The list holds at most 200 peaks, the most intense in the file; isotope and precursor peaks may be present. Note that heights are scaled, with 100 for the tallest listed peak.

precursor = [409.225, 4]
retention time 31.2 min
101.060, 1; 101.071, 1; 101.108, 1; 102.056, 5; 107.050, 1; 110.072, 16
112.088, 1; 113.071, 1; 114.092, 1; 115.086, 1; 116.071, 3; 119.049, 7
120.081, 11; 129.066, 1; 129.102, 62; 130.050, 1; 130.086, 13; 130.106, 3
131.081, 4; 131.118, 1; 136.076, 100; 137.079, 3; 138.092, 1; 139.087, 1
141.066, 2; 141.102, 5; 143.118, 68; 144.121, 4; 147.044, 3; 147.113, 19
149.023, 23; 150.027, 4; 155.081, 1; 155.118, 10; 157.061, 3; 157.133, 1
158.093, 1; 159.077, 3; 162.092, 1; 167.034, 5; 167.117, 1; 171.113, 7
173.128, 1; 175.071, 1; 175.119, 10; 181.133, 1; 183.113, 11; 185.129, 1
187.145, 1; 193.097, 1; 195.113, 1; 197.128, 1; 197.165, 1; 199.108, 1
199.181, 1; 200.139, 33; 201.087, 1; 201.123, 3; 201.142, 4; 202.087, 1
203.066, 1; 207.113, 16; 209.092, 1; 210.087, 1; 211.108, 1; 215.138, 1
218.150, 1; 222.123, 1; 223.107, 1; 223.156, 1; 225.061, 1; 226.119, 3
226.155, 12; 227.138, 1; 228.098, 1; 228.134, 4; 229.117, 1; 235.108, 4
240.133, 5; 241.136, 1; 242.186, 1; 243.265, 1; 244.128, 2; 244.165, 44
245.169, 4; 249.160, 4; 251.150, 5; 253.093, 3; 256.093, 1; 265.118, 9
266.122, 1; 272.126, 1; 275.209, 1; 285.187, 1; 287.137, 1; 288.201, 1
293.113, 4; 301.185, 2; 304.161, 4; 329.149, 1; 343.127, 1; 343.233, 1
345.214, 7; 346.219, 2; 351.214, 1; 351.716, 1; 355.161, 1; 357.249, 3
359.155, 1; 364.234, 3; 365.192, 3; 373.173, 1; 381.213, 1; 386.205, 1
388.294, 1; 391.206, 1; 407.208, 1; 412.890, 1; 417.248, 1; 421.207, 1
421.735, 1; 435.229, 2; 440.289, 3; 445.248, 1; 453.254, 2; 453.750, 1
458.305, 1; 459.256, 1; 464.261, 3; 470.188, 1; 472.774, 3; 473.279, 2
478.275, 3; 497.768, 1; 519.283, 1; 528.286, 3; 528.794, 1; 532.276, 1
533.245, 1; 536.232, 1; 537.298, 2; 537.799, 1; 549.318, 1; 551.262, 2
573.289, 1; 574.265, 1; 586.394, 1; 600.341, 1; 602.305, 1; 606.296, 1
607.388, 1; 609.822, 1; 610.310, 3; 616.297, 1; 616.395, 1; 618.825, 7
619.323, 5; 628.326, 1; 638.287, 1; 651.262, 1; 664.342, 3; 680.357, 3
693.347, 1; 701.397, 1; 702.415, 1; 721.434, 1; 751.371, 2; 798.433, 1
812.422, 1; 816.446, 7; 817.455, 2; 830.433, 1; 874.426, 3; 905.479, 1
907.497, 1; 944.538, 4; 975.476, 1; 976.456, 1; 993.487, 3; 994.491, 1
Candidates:
1. GLNIYEKDDKLTPK 99%
Calculated monoisotopic mass: 1632.8723 Da; Matched intensity: 62%; Bonds covered: 10 of 13; Protein: Ezrin (EZR, P15311); Position in protein: 224-237; Taxon: Homo sapiens
Identified fragments:
101.108	immonium K
102.056	immonium E
129.102	y1-H2O
130.086	y1-NH3
130.106	y1-H2O M+1
136.076	immonium Y
137.079	immonium Y M+1
143.118	a2
144.121	a2 M+1
147.113	y1
171.113	b2
187.145	internal LT-CO
197.128	internal LT-H2O
199.108	internal TP
200.139	internal LN-CO
201.142	internal LN-CO M+1
215.138	internal LT
226.155	y2-H2O
227.138	y2-NH3
228.134	internal LN
242.186	internal KL
244.128	internal KD
244.165	y2
245.169	y2 M+1
265.118	internal YE-CO
266.122	internal YE-CO M+1
285.187	y5-NH3++
293.113	internal YE
343.233	internal KLT
345.214	y3
346.219	y3 M+1
351.214	y6++
351.716	y6++ M+1
355.161	internal EKD-H2O
359.155	internal KDD
373.173	internal EKD
381.213	b4-NH3
412.890	y10+++
421.207	internal YEK
440.289	y4-H2O
464.261	y8-NH3++
472.774	y8++
473.279	y8++ M+1
528.286	y9-H2O++
536.232	internal YEKD
537.298	y9++
537.799	y9++ M+1
586.394	y5
609.822	y10-H2O++
610.310	y10-NH3++
618.825	y10++
619.323	y10++ M+1
798.433	y7-H2O
816.446	y7
817.455	y7 M+1
944.538	y8

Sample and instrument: Biological source: Homo sapiens. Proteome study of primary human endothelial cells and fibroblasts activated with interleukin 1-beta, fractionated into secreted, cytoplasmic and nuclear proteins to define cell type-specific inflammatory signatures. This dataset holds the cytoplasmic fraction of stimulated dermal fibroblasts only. Sample conditions: material: primary fibroblasts; treatment: interleukin 1-beta; extract: cytoplasmic fraction; method: Q Exactive, data-dependent, label-free. The technique used to fragment the peptides was HCD.